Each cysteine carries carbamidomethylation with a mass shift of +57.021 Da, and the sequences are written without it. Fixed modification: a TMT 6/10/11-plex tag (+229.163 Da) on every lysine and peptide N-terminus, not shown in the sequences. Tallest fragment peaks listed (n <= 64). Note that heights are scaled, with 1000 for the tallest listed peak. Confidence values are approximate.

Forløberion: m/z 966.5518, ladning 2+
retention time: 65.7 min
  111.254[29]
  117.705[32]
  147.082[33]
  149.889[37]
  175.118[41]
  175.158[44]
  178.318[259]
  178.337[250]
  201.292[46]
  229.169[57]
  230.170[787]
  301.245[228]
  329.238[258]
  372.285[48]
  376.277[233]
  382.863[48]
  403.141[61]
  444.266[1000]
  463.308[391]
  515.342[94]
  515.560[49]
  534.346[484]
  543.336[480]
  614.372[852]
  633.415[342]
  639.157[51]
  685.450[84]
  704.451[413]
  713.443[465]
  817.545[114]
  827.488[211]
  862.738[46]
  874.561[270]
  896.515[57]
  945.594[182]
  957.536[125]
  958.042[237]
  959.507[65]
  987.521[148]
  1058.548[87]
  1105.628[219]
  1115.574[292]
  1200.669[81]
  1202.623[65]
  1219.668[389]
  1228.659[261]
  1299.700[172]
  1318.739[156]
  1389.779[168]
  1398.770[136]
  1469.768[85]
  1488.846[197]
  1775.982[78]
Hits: {"VDVAVNCAGIAVASK": "almost certain"}
Modified residues: only the fixed ones; Precursor error: -1.3 ppm; Explained intensity: 86%; Bond coverage: 14 of 14; Source protein: 3-hydroxyacyl-CoA dehydrogenase type-2 (HSD17B10, Q99714); Position in protein: 85-99; Order not shown by the fragments: none
Ions assigned: 444.27 (b2); 614.37 (b4); 230.17 (intact tag); 534.35 (y3); 543.34 (b3); 713.44 (b5); 704.45 (y5); 463.31 (y2); 1219.67 (y10); 633.42 (y4); 1115.57 (b9); 874.56 (y7); 1228.66 (b10); 329.24 (b1); 958.04 (prec-NH3^2+); 376.28 (y1); 301.25 (a1); 1105.63 (y9); 827.49 (b6); 1488.85 (y13); 945.59 (y8); 1299.70 (b11); 1389.78 (y12); 1318.74 (y11); 987.52 (b7); 1398.77 (b12); 817.55 (y6); 515.34 (a3); 1058.55 (b8); 685.45 (a5); 1200.67 (a10); 403.14 (int(NCAG))

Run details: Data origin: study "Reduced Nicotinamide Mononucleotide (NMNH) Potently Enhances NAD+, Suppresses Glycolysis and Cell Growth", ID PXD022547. Organism of origin: Homo sapiens. Conditions of this sample: material: cultured cells. Protease used: trypsin. Run on Orbitrap Fusion Lumos, fragmented with HCD.